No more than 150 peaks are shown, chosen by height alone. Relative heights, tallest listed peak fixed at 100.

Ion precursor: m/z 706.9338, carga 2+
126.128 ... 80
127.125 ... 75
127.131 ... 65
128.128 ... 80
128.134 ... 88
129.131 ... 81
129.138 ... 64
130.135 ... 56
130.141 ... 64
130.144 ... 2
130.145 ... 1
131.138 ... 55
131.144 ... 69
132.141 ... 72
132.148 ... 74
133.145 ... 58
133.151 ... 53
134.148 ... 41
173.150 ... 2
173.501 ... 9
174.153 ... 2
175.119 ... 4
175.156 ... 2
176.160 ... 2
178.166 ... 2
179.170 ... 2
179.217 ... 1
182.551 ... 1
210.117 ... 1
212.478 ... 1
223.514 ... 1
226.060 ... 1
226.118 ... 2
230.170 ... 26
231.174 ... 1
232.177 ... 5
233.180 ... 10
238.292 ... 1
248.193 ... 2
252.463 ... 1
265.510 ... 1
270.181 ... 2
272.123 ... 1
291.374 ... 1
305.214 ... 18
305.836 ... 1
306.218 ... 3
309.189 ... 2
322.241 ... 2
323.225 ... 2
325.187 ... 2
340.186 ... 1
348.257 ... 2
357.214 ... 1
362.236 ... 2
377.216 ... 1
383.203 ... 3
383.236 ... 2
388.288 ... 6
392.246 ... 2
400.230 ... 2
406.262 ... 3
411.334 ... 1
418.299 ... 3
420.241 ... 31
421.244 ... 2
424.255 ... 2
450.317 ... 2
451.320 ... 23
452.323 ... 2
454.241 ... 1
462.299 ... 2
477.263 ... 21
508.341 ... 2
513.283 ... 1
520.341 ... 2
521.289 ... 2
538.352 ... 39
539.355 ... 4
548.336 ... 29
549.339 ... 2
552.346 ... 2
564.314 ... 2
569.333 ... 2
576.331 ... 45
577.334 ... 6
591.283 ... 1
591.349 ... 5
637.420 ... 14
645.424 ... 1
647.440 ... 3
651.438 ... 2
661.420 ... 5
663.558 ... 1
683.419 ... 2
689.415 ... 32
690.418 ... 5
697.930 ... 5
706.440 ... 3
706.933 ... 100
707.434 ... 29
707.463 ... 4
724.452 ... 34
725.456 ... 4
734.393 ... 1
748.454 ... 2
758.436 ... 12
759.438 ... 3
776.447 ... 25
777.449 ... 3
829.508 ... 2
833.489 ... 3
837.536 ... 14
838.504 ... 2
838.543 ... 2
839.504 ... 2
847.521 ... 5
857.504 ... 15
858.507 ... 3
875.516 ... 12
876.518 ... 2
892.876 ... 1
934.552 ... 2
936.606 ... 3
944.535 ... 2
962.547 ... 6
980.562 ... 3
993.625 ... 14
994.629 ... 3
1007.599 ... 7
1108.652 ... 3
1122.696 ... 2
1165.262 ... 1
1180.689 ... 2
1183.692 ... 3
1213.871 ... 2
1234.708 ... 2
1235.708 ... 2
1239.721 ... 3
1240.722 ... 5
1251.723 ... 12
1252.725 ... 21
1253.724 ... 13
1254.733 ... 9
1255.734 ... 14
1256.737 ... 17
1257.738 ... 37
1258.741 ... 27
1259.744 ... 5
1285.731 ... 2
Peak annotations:
mz,ion
126.128,reporter
127.125,reporter
127.131,reporter
128.128,reporter
128.134,reporter
129.131,reporter
129.138,reporter
130.135,reporter
130.141,reporter
130.144,reporter
130.145,reporter
131.138,reporter
131.144,reporter
132.141,reporter
132.148,reporter
133.145,reporter
133.151,reporter
134.148,reporter
270.181,internal-GVI
305.214,cleaved tag
306.218,cleaved tag isotope
357.214,internal-GVIS
392.246,a1
420.241,b1
421.244,b1 isotope
451.320,y1
452.323,y1 isotope
477.263,b2
520.341,y2-H2O
538.352,y2
539.355,y2 isotope
548.336,a3
549.339,a3 isotope
576.331,b3
577.334,b3 isotope
637.420,y3
661.420,a4
689.415,b4
690.418,b4 isotope
697.930,precursor-H2O 2+
706.440,y4-H2O
706.933,precursor 2+
707.434,precursor 2+ isotope
724.452,y4
725.456,y4 isotope
748.454,a5
758.436,b5-H2O
759.438,b5-H2O isotope
776.447,b5
777.449,b5 isotope
837.536,y5
838.543,y5 isotope
847.521,a6
857.504,b6-H2O
858.507,b6-H2O isotope
875.516,b6
876.518,b6 isotope
934.552,a7
936.606,y6
944.535,b7-H2O
962.547,b7
993.625,y7
994.629,y7 isotope
Top candidate: [TMTpro]-DGVISVSK[TMTpro]
Match confidence: very strong
Could also be: none
Molecular formula: C50[13C]14H111N11[15N]4O19
Monoisotopic mass: 1411.8532 Da
Intensity explained: 82%
Bonds covered: 7 of 7
Protein match: Nidogen-2 (Nid2, B5DFC9)
Location: 1357-1364
Protein's organism: Rattus norvegicus

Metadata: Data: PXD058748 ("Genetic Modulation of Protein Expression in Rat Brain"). Sample from Rattus norvegicus. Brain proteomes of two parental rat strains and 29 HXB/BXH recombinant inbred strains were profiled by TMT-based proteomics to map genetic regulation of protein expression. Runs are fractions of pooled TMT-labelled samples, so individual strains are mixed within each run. The sample: material: whole brain. Proteolysis: trypsin. For these measurements the instrument was Orbitrap Fusion and fragmentation was done by HCD.